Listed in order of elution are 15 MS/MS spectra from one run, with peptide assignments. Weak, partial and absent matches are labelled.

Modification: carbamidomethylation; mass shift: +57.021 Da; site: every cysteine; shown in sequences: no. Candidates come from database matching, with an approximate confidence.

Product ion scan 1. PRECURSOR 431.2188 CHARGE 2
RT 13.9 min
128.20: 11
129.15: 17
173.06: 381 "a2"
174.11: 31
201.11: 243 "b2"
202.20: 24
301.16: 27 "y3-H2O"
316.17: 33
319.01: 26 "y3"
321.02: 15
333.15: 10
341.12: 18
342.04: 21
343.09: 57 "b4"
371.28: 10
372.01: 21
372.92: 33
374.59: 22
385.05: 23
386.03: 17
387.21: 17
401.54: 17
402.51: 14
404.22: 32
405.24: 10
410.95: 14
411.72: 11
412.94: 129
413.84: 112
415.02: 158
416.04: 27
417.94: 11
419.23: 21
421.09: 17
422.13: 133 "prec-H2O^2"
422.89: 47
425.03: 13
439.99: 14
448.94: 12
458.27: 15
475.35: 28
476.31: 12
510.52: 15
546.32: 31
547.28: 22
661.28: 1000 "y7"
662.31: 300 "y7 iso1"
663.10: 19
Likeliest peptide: Q[Deamidated]AAAAETAK
Confidence: 35%
Could also be: something unlisted - 65%
Observed mass: 860.423 Da

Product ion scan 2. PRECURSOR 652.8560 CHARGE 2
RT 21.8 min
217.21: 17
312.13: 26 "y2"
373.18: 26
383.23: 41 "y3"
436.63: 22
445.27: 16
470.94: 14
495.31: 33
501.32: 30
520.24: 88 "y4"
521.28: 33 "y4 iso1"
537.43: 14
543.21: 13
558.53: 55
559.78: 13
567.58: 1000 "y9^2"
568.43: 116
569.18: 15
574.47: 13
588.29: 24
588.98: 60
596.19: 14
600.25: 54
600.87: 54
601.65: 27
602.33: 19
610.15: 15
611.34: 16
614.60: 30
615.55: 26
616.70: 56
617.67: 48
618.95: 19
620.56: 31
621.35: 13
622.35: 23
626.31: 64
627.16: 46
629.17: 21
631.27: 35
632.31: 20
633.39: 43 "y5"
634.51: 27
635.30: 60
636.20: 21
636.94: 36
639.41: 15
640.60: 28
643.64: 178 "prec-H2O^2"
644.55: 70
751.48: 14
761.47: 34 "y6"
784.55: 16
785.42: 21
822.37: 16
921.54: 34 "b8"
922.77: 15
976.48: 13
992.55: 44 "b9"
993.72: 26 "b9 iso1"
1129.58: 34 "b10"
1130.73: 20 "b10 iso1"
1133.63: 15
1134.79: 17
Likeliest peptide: GLPFQQIHAHR with an M+1 precursor
Confidence: 99%
PTMs: none | Molecular formula: C59H90N20O14 | Theoretical neutral mass: 1302.6945 Da | Observed mass: 1303.697 Da (M+1 peak) | Stretches of unproven order: G1-L2, P3-Q5

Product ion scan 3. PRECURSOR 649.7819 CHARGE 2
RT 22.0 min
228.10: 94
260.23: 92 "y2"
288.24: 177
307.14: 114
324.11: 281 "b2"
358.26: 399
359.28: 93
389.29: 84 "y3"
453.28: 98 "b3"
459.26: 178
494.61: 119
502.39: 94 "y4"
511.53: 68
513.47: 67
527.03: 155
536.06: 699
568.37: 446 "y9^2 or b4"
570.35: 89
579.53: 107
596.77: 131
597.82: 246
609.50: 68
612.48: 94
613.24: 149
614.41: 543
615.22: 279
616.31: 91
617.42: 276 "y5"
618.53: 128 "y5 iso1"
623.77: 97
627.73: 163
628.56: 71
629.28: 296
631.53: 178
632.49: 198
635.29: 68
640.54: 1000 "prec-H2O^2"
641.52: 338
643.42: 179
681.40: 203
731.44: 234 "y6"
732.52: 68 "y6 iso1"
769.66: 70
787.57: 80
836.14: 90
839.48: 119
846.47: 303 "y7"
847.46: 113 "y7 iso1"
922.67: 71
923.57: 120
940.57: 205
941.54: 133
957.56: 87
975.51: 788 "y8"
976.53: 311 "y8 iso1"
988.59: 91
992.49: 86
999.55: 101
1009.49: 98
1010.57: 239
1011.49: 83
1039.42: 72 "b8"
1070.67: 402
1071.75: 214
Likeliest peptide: YCEDNN[Deamidated]IEIK
Confidence: 60%
Could also be: YCEDN[Deamidated]NIEIK - 40%
These differ only in where the modification sits.
Protein's organism: Eubacterium limosum | Observed mass: 1297.549 Da

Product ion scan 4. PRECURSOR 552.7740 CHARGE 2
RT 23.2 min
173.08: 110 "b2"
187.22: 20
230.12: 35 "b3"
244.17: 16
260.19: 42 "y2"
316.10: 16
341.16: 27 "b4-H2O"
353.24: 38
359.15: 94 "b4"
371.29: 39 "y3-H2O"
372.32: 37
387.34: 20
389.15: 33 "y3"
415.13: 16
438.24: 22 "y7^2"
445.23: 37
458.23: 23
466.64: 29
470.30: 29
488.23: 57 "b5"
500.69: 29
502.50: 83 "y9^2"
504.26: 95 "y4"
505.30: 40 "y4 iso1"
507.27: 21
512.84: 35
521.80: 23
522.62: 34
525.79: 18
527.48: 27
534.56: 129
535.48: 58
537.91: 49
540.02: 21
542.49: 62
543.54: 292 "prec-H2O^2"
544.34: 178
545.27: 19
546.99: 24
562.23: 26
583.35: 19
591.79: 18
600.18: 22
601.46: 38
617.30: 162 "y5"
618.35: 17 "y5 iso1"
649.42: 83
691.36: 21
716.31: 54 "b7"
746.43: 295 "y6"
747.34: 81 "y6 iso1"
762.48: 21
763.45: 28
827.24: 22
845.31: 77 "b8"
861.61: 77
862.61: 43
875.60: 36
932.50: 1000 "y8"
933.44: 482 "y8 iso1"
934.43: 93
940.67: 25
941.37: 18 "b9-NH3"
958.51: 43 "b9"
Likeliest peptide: TAGEEIN[Deamidated]ELK
Confidence: 99%
PTMs: deamidation on N7 | Molecular formula: C46H77N11O20 | Theoretical neutral mass: 1103.5346 Da | Protein's organism: Eubacterium limosum | Observed mass: 1103.533 Da | Stretches of unproven order: none

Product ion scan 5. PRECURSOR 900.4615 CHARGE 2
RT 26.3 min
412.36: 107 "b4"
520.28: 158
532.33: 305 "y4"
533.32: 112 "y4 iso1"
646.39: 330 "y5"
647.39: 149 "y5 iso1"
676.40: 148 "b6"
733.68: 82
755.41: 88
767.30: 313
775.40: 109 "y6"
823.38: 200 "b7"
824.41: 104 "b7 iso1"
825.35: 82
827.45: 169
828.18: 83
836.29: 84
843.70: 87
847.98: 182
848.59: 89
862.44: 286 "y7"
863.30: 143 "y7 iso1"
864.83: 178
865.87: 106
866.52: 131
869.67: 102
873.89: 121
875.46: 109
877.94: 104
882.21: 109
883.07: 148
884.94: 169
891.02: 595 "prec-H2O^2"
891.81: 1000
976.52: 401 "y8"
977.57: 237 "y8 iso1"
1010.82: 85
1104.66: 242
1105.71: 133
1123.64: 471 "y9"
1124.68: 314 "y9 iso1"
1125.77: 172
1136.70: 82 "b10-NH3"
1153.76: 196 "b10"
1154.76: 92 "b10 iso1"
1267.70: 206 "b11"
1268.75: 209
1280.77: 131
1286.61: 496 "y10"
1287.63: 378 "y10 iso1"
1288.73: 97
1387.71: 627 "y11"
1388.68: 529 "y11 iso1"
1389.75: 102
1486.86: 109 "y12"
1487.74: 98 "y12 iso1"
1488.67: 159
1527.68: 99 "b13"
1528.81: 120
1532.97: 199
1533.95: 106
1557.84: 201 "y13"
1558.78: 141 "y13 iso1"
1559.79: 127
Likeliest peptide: KLAVTYFNSENPYPR with an M+1 precursor
Confidence: 99%
PTMs: none | Molecular formula: C83H123N21O24 | Theoretical neutral mass: 1797.9050 Da | Observed mass: 1798.908 Da (M+1 peak) | Stretches of unproven order: K1-L2, P12-Y13, P14-R15

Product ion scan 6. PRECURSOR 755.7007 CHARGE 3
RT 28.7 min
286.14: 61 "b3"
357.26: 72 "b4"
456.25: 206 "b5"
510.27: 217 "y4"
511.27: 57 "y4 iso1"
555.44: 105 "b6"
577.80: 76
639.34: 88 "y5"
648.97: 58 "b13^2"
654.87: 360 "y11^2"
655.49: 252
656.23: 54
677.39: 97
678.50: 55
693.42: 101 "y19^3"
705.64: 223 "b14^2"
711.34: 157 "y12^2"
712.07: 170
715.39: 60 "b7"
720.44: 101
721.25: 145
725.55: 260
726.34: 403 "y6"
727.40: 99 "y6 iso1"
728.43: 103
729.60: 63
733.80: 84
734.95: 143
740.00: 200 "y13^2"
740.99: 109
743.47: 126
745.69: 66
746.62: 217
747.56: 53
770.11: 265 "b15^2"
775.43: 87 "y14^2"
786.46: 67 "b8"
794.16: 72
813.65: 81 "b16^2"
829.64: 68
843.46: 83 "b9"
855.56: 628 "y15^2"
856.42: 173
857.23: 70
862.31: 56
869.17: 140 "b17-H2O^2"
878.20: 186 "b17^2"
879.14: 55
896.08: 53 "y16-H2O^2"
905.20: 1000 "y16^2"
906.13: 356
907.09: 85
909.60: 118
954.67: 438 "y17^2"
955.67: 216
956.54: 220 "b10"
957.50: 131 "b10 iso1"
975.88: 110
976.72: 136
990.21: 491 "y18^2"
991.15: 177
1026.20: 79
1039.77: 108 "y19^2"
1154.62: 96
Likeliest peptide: ADVAVVCAGLPDKLESEGYDR with an M+1 precursor
Confidence: 99%
PTMs: only the fixed ones | Molecular formula: C96H154N26O35S | Theoretical neutral mass: 2263.0791 Da | Protein's organism: Eubacterium limosum | Observed mass: 2264.080 Da (M+1 peak) | Stretches of unproven order: A1-D2, P11-K13, G18-R21

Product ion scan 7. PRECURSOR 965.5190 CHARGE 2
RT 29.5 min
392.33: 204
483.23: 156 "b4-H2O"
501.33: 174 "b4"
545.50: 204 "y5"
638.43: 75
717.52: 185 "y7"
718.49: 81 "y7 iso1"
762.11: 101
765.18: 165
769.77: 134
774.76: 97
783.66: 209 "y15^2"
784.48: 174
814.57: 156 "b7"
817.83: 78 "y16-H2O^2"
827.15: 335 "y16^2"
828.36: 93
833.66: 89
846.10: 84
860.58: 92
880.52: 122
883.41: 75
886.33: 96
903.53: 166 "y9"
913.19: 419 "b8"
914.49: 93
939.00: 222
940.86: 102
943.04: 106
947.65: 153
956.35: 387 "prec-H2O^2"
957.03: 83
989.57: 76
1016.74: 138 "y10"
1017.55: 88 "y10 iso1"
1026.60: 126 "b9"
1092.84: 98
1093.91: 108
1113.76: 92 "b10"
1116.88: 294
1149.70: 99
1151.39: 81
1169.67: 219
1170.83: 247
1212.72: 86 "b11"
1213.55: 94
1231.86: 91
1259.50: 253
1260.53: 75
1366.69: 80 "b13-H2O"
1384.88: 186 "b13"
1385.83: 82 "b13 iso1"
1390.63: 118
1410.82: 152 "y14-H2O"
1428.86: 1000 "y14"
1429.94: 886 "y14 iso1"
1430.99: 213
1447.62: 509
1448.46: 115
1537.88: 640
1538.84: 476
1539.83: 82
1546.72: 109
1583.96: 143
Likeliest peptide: YISHPTDVLSVGDVVTVK with an M+1 precursor
Confidence: 99%
PTMs: none | Molecular formula: C87H141N21O28 | Theoretical neutral mass: 1928.0255 Da | Observed mass: 1929.023 Da (M+1 peak) | Stretches of unproven order: Y1-I2, P5-D7, G12-D13, V14-K18

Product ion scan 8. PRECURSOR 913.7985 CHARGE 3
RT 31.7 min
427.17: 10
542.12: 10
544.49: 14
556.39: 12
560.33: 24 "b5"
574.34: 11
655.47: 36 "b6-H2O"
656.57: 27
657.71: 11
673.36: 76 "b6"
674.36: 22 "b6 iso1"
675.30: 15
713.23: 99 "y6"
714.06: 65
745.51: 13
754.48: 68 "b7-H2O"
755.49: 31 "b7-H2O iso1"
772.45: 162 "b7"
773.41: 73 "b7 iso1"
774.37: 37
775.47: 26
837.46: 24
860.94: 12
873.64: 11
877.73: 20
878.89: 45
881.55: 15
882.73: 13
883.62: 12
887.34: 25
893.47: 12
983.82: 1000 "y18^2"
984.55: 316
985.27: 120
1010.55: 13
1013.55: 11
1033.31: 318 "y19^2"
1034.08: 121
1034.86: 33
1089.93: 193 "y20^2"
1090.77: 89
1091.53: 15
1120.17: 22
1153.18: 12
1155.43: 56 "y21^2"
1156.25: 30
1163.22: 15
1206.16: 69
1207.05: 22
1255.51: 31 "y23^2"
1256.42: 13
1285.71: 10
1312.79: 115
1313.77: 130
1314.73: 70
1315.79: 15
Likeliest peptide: VEVTMLVPPGAESHSYEPTPQDIIK with an M+2 precursor
Confidence: 90%
PTMs: none | Molecular formula: C122H193N29O40S | Theoretical neutral mass: 2736.3680 Da | Observed mass: 2738.374 Da (M+2 peak) | Stretches of unproven order: V1-E2, V3-T4, P8-T19, P20-K25

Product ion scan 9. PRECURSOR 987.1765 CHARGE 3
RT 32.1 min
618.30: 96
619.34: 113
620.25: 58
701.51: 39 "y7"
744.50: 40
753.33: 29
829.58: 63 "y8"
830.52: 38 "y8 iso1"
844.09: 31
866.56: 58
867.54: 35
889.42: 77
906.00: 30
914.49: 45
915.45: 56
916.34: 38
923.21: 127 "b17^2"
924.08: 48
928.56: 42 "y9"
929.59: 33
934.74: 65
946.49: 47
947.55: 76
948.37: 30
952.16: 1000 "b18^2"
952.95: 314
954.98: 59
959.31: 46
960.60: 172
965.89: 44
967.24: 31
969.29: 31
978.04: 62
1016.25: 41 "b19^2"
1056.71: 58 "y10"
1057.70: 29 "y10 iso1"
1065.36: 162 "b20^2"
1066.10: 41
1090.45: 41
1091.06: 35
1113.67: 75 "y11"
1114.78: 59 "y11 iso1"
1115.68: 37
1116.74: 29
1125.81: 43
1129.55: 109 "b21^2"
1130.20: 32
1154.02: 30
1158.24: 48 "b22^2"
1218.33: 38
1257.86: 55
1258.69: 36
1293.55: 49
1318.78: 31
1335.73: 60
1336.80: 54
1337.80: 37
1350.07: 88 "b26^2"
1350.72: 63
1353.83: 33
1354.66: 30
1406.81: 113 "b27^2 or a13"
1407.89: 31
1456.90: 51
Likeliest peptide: YNVQFAVN[Deamidated]SDAHSVQALGQVQGAEAIIK with an M+1 precursor
Confidence: 30%
Could also be: YNVQFAVNSDAHSVQALGQVQGAEAIIK with an M+2 precursor - 25%; YN[Deamidated]VQFAVNSDAHSVQALGQVQGAEAIIK with an M+1 precursor - 15%; YNVQFAVNSDAHSVQ[Deamidated]ALGQVQGAEAIIK with an M+1 precursor - 5%; something unlisted - 25%
A deamidated peptide is hard to tell from a heavier isotope of the unmodified one.
Observed mass: 2958.508 Da (M+1 peak)

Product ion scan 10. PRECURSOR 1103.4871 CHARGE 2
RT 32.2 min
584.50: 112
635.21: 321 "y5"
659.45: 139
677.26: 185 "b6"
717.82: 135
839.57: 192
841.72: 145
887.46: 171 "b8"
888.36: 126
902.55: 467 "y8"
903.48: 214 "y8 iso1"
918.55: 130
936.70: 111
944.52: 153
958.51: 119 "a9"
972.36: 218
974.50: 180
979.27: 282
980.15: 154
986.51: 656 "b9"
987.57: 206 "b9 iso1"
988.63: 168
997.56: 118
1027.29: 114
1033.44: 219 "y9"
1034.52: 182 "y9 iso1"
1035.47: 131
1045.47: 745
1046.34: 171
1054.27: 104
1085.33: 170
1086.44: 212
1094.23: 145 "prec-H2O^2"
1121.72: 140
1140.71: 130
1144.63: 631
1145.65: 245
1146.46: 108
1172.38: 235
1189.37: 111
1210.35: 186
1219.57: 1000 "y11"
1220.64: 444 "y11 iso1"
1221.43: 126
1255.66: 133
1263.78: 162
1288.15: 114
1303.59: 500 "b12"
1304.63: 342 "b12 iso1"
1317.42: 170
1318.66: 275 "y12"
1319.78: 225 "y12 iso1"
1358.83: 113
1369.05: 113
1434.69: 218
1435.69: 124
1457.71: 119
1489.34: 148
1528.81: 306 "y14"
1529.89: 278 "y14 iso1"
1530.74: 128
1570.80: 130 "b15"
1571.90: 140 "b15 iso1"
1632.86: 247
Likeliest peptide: TDEDTDPIVGEMPAVEMEAR with an M+1 precursor
Confidence: 80%
Could also be: something unlisted - 20%
Observed mass: 2204.960 Da (M+1 peak)

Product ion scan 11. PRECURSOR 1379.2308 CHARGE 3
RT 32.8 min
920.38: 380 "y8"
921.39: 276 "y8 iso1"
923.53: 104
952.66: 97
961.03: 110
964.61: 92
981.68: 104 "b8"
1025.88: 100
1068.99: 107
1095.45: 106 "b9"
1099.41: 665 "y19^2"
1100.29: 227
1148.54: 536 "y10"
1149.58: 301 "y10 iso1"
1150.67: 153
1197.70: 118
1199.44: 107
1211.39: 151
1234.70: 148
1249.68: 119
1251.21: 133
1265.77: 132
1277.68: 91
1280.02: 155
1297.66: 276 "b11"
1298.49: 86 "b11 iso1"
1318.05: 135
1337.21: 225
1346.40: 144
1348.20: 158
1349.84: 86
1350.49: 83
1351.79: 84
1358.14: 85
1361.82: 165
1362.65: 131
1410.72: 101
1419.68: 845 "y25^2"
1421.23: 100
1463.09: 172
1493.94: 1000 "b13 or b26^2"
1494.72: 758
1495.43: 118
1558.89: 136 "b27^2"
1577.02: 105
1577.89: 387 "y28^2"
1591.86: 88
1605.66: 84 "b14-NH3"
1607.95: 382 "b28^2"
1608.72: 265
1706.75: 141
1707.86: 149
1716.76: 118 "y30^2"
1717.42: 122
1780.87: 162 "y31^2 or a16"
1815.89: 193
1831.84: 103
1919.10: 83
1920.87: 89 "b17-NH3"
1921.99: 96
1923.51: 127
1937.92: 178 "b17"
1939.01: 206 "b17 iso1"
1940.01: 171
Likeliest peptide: ESQETQDYNDSPVEDAEFEDVTDEN[Deamidated]VEVGEEVDEDK with an M+1 precursor
Confidence: 50%
Could also be: ESQETQDYN[Deamidated]DSPVEDAEFEDVTDENVEVGEEVDEDK with an M+1 precursor - 25%; ESQETQDYNDSPVEDAEFEDVTDENVEVGEEVDEDK with an M+2 precursor - 10%; something unlisted - 15%
A deamidated peptide is hard to tell from a heavier isotope of the unmodified one.
Protein's organism: Eubacterium limosum | Observed mass: 4134.671 Da (M+1 peak)

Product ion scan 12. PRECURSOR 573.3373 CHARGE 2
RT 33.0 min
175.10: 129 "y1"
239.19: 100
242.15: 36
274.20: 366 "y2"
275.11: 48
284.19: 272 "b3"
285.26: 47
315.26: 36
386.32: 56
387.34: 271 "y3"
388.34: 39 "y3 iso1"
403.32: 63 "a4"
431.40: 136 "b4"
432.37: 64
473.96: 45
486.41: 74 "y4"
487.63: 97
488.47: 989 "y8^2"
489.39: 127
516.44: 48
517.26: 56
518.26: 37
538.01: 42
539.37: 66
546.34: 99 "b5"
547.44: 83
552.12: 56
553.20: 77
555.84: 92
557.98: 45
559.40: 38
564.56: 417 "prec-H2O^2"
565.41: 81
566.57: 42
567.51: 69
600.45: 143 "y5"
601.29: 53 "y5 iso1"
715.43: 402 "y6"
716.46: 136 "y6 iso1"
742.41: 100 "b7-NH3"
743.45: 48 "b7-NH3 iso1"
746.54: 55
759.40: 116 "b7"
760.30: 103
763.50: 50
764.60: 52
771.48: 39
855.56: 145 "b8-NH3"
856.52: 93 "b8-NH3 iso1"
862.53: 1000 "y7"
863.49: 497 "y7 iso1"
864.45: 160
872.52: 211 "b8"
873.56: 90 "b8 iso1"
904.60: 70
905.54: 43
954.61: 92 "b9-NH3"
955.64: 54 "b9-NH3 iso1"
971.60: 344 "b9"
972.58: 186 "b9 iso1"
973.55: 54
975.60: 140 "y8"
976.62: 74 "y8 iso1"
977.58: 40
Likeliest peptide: GLIFN[Deamidated]NVLVR
Confidence: 95%
PTMs: deamidation on N5 | Molecular formula: C53H88N14O14 | Theoretical neutral mass: 1144.6604 Da | Protein's organism: Eubacterium limosum | Observed mass: 1144.660 Da | Stretches of unproven order: G1-L2

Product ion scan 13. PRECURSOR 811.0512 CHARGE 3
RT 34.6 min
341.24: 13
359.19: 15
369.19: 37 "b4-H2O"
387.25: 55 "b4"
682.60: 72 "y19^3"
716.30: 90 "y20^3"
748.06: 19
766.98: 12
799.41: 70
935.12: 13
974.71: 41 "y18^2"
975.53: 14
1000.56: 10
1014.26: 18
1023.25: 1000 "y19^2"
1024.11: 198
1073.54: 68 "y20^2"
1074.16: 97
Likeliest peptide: N[Deamidated]GLTPGTDVTIEWFGEHSEAAAK
Confidence: 60%
Could also be: something unlisted - 40%
Observed mass: 2430.132 Da

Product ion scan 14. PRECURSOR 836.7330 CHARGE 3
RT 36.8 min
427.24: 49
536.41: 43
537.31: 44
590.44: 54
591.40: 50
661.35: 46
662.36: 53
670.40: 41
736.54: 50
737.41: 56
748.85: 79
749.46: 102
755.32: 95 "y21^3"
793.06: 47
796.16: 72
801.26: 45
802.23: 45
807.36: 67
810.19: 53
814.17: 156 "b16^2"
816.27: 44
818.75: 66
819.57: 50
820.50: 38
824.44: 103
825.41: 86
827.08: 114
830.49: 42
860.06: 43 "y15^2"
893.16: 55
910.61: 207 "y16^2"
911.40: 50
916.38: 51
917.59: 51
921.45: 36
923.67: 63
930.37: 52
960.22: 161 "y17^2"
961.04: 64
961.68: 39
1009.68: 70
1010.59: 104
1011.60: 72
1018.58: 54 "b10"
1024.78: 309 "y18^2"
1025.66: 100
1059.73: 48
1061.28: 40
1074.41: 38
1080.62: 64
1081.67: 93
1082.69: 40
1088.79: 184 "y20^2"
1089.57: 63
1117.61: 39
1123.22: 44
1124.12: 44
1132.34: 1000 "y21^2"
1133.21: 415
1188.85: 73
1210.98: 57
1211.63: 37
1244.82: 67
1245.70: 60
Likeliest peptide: MLSGAEVTQTTLDHAAEMLEMTK with an M+1 precursor
Confidence: 99%
PTMs: none | Molecular formula: C104H175N27O38S3 | Theoretical neutral mass: 2506.1753 Da | Observed mass: 2507.177 Da (M+1 peak) | Stretches of unproven order: M1-L2, G4-A5, Q9-T10, T11-A16, E17-K23

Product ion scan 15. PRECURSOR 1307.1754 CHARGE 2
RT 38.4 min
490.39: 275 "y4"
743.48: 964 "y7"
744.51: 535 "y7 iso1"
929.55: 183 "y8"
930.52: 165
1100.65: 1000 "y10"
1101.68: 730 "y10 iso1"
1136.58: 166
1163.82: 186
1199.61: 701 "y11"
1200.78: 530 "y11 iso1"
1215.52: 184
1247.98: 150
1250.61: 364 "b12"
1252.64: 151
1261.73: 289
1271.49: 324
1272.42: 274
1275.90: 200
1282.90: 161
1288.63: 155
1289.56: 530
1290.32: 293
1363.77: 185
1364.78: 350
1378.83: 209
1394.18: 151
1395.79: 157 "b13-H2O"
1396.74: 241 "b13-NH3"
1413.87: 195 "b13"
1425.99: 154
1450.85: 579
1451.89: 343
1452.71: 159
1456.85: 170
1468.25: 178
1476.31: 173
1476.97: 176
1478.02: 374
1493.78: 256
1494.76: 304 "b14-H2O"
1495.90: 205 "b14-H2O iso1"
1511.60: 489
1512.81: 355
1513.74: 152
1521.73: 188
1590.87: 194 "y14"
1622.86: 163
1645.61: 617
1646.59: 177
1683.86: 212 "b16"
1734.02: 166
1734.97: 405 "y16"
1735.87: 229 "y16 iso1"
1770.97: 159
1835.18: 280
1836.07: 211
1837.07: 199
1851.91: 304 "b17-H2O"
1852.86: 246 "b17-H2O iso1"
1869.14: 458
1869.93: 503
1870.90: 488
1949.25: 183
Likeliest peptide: TTLFNSLTGSN[Deamidated]LYVGNWPGVTIEK with an M+1 precursor
Confidence: 80%
Could also be: TTLFNSLTGSNLYVGN[Deamidated]WPGVTIEK with an M+1 precursor - 10%; something unlisted - 10%
Observed mass: 2612.336 Da (M+1 peak)

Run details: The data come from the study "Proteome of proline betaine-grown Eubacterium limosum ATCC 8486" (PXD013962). In terms of species, the sample is from Eubacterium limosum. Experimental condition: strain: ATCC 8486; material: cells; medium: defined medium with 50 mM proline betaine; treatment: growth substrate proline betaine. Peptides were produced with trypsin as the protease. Instrument for these spectra: Orbitrap Fusion. Fragment m/z values are accurate only to about 0.5.